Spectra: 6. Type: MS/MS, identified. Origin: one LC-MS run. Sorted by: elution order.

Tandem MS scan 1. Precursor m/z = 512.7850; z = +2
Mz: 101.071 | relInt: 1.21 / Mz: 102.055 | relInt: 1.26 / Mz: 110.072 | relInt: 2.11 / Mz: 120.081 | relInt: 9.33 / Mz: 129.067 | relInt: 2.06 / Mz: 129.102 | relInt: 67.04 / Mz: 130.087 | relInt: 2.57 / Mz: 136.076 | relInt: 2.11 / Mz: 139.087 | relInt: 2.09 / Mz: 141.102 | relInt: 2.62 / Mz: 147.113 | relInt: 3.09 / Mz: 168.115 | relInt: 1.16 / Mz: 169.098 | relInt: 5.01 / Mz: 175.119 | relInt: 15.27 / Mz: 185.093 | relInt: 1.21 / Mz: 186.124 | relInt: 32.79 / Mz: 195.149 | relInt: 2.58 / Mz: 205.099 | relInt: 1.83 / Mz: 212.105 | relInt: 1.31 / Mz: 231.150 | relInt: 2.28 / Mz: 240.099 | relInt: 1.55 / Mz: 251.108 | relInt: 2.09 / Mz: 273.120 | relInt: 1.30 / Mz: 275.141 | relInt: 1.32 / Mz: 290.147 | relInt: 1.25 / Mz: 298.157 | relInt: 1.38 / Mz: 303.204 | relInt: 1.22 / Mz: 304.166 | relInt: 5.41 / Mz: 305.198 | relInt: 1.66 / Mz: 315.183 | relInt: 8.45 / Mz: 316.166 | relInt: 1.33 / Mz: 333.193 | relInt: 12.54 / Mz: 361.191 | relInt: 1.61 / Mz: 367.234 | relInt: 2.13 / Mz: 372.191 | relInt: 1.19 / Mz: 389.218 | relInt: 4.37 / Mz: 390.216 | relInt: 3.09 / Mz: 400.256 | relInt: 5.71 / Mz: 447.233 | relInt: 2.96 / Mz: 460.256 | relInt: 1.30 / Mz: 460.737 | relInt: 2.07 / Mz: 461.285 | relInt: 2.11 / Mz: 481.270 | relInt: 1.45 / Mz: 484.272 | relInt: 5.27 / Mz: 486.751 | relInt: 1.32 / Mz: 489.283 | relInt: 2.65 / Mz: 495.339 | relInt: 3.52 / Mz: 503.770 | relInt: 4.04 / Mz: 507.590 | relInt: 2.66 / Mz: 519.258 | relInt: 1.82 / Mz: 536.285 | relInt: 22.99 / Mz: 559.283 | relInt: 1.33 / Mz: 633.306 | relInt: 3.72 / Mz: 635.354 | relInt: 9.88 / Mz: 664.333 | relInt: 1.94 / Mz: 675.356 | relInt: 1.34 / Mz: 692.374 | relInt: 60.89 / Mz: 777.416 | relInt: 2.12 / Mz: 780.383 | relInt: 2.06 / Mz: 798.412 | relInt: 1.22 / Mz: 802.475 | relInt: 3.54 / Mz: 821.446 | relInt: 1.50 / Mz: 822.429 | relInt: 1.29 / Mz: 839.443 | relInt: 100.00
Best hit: GKFGVFVDR (secure)
Mass error: +5.2 ppm; Source protein: Putative SSU ribosomal protein S6 modification protein (rimK, Q6M036); Neutral mass: 1023.555 Da; Order taken from the database: none
Annotated peaks:
Imm-F	120.081
b2-H2O+	168.115
b2-NH3+	169.098
y1+	175.119
b2+	186.124
int FG	205.099
y2-NH3+	273.120
y2+	290.147
int FGV	304.166
a3+	305.198
b3-H2O+	315.183
b3-NH3+	316.166
b3+	333.193
y3-NH3+	372.191
y3+	389.218
b4+	390.216
a5+	461.285
y8++	484.272
b5+	489.283
y4-NH3+	519.258
y4+	536.285
y5+	635.354
y6+	692.374
y7+	839.443

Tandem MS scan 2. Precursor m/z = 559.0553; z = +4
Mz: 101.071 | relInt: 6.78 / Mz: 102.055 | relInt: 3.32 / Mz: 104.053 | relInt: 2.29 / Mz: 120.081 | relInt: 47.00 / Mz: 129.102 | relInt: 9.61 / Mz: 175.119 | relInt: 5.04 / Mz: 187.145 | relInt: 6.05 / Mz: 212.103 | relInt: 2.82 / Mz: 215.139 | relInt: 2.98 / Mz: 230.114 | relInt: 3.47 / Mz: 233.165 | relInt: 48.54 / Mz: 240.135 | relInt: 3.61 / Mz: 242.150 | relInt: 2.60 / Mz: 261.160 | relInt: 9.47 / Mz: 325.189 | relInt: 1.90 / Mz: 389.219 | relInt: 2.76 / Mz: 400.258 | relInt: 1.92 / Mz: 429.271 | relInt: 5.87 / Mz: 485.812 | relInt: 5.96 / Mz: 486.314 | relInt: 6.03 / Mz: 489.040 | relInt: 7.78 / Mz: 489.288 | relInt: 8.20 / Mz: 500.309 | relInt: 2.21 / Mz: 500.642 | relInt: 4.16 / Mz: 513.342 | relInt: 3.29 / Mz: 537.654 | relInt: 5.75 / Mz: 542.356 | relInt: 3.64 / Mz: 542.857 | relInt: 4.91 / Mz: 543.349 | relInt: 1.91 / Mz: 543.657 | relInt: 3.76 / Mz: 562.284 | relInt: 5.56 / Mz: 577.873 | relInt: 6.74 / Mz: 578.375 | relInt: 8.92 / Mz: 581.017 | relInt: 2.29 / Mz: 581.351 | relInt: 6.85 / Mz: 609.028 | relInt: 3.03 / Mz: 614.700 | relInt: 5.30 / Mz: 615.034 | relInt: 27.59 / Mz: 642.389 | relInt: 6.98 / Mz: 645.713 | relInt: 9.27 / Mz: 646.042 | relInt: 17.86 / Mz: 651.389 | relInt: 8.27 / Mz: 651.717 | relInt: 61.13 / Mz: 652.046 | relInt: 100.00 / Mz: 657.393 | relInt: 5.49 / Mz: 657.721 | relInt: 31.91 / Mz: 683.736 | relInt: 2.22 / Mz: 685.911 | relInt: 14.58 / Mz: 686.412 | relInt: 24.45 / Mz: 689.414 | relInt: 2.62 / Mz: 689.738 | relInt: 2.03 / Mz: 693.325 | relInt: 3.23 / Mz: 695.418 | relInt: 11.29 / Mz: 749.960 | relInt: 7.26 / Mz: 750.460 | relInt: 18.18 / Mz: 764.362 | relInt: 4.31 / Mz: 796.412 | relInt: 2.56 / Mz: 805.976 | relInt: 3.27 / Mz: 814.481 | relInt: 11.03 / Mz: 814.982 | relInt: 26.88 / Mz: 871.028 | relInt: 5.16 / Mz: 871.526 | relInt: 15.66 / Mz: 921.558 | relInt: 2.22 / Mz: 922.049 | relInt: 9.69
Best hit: KLSAIEPVEKNIFAMSEAQK (probable)
Mass error: +4.3 ppm; Source protein: Glutamine synthetase (glnA, O59648); Neutral mass: 2232.192 Da; Order taken from the database: K1-A4, P7-F13, S16-K20
Annotated peaks:
Imm-Q	101.071
Imm-E	102.055
Imm-M	104.053
Imm-F	120.081
y1-H2O+	129.102
b4+	400.258
b5+	513.342
y5+	562.284
b6+	642.389
y6+	693.325
y7+	764.362
y14++	796.412

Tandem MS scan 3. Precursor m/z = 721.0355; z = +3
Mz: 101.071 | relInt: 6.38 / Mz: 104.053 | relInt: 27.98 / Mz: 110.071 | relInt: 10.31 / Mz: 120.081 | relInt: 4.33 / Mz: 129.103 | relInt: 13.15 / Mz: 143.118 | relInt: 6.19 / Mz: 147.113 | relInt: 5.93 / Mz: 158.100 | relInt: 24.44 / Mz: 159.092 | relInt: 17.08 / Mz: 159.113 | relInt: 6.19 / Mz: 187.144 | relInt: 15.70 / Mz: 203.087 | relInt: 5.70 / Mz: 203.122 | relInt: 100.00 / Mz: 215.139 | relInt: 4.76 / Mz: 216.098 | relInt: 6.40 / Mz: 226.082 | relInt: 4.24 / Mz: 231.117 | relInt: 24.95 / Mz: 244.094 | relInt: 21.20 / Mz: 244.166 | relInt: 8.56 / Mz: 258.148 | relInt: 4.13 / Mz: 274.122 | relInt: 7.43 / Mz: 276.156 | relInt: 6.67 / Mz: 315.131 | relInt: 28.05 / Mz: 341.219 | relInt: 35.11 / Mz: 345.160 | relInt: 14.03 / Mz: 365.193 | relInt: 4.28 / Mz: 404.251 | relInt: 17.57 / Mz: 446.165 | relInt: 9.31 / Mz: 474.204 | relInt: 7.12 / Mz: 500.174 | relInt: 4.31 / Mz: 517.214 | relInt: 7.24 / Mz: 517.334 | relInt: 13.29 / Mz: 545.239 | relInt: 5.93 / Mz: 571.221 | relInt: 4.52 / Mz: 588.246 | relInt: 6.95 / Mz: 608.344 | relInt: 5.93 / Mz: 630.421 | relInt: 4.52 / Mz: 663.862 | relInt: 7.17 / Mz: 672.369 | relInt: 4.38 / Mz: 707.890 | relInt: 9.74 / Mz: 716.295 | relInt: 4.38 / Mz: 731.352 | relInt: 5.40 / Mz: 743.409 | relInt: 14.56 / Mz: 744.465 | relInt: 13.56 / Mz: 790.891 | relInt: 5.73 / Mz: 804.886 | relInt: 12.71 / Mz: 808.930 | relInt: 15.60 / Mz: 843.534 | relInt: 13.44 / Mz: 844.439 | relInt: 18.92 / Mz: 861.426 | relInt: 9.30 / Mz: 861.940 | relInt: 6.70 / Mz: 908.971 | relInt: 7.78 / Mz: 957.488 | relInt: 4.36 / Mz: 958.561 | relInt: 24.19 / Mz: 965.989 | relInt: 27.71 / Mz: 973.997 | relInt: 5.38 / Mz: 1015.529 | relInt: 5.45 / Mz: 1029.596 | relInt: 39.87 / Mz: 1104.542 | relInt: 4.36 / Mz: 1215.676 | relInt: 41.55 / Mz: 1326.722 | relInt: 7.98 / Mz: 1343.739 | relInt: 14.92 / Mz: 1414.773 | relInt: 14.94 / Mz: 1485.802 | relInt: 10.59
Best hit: MVNEAMAAQWADVNIIKEK (secure)
Mass error: +6.4 ppm; Source protein: DUF2193 domain-containing protein (MMP0961, Q6LYM9); Neutral mass: 2160.085 Da; Order taken from the database: none
Annotated peaks:
Imm-Q	101.071
Imm-M	104.053
y1-H2O+	129.103
y1+	147.113
Imm-W	159.092
int AM	203.087
a2+	203.122
int NE-CO	216.098
int NE-H2O	226.082
b2+	231.117
int NE	244.094
y2-H2O+	258.148
int AMA	274.122
y2+	276.156
int NEA	315.131
int NII	341.219
b3+	345.160
y3+	404.251
b4+	474.204
y4+	517.334
b5+	545.239
y10++	608.344
y5+	630.421
y11-NH3++	663.862
y11++	672.369
y12++	707.890
y13++	743.409
y6+	744.465
y14++	808.930
y7+	843.534
y16++	908.971
y8+	958.561
y17++	965.989
y18++	1015.529
y9+	1029.596
y10+	1215.676
y11-NH3+	1326.722
y11+	1343.739
y12+	1414.773
y13+	1485.802

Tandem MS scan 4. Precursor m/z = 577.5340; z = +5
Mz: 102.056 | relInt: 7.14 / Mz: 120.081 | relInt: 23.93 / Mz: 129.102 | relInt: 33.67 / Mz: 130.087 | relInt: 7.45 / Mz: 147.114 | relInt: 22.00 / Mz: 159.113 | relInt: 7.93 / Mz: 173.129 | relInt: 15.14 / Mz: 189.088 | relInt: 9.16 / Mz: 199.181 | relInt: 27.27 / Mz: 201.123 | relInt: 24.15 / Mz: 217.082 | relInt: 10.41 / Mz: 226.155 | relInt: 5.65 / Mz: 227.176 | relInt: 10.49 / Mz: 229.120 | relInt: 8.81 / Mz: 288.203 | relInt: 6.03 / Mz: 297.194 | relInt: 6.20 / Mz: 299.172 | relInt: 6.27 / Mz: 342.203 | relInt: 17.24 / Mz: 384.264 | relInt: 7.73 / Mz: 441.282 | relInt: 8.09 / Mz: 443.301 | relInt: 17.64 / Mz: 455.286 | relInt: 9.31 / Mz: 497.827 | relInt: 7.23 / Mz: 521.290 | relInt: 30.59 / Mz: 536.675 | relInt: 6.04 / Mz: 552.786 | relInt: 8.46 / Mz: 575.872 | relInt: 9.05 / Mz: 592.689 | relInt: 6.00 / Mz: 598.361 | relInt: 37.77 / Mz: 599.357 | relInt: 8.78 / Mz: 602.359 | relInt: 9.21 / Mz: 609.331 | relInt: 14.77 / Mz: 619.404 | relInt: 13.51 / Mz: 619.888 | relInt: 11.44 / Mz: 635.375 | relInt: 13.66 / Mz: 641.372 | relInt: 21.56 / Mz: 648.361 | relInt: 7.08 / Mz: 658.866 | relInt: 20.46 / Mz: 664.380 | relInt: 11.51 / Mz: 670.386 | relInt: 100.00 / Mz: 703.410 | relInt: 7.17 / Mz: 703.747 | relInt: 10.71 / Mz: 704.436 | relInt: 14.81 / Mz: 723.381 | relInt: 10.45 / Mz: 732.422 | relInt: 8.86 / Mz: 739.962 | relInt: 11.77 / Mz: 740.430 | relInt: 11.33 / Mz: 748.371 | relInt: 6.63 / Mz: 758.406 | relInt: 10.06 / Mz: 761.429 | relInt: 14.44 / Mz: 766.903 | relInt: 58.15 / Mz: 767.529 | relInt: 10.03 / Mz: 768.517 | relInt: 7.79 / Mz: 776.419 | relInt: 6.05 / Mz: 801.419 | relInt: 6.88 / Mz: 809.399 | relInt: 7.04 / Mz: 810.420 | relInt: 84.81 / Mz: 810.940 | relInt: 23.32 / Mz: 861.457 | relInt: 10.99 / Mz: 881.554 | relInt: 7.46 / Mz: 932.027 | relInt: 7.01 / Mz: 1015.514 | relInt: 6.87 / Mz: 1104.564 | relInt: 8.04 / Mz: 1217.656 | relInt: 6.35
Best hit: LLDLFSSVSEGEKAGLSGVLNPKVPAKK (secure)
Mass error: +7.6 ppm; Source protein: A-type ATP synthase subunit I (atpI, Q6LYF2); Neutral mass: 2882.634 Da; Order taken from the database: G11-K13, G15-S17, G18-V19, P22-V24, P25-K27
Annotated peaks:
Imm-E	102.056
Imm-F	120.081
y1-H2O+	129.102
y1-NH3+	130.087
y1+	147.114
int LS-CO	173.129
int SE-CO	189.088
a2+	199.181
int LS	201.123
int SE	217.082
int PK	226.155
b2+	227.176
int LD	229.120
int PAK	297.194
b3+	342.203
y7++	384.264
y8++	441.282
y4+	443.301
b4+	455.286
y9++	497.827
y11++	575.872
y18+++	598.361
b5+	602.359
y19+++	641.372
y20+++	670.386
y21+++	703.410
y21+++ M+1	703.747
y14++	704.436
y22+++	732.422
y15++	739.962
b7-H2O+	758.406
y23+++	761.429
y7+	767.529
b7+	776.419
y8+	881.554

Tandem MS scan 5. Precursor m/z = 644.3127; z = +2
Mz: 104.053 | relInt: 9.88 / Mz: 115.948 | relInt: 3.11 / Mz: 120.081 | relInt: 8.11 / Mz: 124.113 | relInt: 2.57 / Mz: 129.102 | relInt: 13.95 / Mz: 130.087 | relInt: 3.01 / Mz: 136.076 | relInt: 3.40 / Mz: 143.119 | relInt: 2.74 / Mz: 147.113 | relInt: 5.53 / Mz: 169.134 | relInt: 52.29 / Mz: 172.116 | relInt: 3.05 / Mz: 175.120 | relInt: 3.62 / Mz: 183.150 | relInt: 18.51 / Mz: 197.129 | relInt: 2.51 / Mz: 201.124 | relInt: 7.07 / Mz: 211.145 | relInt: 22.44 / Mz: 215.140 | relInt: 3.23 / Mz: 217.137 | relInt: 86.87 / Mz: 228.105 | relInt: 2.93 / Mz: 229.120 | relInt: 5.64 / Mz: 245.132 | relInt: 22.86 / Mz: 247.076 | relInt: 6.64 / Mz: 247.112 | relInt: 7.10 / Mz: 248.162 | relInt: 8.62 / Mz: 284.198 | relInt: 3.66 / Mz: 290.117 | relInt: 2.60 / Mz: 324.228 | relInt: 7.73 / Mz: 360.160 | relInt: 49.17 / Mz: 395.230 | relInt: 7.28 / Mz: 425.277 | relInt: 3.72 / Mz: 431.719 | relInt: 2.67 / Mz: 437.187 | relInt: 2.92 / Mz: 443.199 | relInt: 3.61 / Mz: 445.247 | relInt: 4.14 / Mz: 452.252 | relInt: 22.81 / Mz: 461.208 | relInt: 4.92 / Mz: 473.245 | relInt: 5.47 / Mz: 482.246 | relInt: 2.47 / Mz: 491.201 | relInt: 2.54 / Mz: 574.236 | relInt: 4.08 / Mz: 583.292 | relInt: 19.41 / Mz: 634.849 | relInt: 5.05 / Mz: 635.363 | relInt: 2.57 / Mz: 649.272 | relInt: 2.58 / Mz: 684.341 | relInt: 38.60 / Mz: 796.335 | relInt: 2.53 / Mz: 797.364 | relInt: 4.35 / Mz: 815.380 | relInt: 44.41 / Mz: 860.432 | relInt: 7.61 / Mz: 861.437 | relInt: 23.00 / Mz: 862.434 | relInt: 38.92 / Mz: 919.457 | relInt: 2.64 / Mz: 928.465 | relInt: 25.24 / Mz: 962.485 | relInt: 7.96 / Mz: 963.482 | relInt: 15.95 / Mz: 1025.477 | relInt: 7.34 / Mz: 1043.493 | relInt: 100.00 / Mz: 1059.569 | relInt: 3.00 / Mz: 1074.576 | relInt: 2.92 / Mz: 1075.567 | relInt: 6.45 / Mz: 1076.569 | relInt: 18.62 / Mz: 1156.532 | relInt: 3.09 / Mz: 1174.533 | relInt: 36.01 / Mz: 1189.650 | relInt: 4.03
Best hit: IMDLMTMGFTK (secure)
Mass error: +2.8 ppm; Source protein: Phytoene dehydrogenase-like protein (MMP0146, Q6M0X2); Neutral mass: 1286.611 Da; Order taken from the database: none
Annotated peaks:
Imm-M	104.053
Imm-F	120.081
y1-H2O+	129.102
y1-NH3+	130.087
y1+	147.113
int DL-CO	201.124
a2+	217.137
int DL	229.120
b2+	245.132
int MD	247.076
y2+	248.162
int TMG	290.117
b3+	360.160
y3+	395.230
int TMGF	437.187
a4+	445.247
y4+	452.252
int DLMT	461.208
b4+	473.245
int MDLM	491.201
y5+	583.292
y6+	684.341
y7-H2O+	797.364
y7+	815.380
y8+	928.465
y9-H2O+	1025.477
y9+	1043.493
y10-H2O+	1156.532
y10+	1174.533

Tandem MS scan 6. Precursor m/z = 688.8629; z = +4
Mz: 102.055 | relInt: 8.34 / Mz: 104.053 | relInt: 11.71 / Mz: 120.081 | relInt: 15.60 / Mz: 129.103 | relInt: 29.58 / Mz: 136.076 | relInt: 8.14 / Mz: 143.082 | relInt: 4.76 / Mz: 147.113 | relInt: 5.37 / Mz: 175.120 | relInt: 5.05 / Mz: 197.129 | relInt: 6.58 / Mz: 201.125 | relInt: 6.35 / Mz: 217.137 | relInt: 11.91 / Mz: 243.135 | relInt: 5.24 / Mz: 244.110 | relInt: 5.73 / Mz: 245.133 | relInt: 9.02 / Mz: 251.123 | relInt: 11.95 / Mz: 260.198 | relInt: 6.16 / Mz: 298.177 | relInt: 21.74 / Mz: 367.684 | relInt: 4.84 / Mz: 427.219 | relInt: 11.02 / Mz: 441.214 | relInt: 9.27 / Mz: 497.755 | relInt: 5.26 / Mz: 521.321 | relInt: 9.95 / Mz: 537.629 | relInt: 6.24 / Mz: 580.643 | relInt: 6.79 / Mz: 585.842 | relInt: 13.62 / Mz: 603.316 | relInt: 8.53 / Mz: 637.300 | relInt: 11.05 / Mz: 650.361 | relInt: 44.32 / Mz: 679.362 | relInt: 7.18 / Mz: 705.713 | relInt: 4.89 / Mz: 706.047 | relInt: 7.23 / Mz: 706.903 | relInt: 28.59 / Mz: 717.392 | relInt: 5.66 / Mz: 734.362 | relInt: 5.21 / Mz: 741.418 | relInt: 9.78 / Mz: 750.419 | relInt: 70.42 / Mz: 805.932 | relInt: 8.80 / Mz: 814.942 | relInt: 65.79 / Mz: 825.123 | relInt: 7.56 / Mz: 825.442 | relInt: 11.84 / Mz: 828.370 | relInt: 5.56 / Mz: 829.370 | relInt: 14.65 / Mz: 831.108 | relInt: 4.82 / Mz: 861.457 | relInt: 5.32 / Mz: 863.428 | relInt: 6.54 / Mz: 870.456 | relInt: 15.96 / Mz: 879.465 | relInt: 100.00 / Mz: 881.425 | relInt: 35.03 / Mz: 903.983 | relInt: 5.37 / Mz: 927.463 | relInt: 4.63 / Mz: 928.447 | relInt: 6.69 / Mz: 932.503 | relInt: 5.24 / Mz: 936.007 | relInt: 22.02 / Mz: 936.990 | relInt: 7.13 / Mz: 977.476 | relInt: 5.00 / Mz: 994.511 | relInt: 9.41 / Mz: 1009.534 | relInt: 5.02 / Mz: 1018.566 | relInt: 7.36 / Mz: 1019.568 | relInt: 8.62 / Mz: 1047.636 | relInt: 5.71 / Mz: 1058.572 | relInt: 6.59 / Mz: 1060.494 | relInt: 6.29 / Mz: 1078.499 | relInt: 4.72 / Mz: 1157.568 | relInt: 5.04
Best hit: MFKTEPFIEESIEEIRKQIDNR (probable)
Mass error: +11.7 ppm; Source protein: GMP synthase [glutamine-hydrolyzing] subunit B (guaAB, A6VFI6); Neutral mass: 2751.422 Da; Order taken from the database: M1-F2, K3-E5, E9-N21
Annotated peaks:
Imm-E	102.055
Imm-M	104.053
Imm-F	120.081
y1+	175.120
a2+	251.123
b6++	367.684
b7++	441.214
b8++	497.755
b5+	637.300
y17+++	706.047
b6+	734.362
y20+++	825.442
b7-H2O+	863.428
b7+	881.425
b8-NH3+	977.476
b8+	994.511
y17++	1058.572

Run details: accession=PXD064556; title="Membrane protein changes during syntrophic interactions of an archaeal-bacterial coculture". The study covers Nitratidesulfovibrio vulgaris str. Hildenborough and Methanococcus maripaludis S2. Sample details: treatment: monoculture; material: whole cells; medium: CCMA medium, anaerobic, 37 °C; time: stationary phase. The proteins underwent trypsin digestion. Acquisition: HCD on Orbitrap Exploris 480.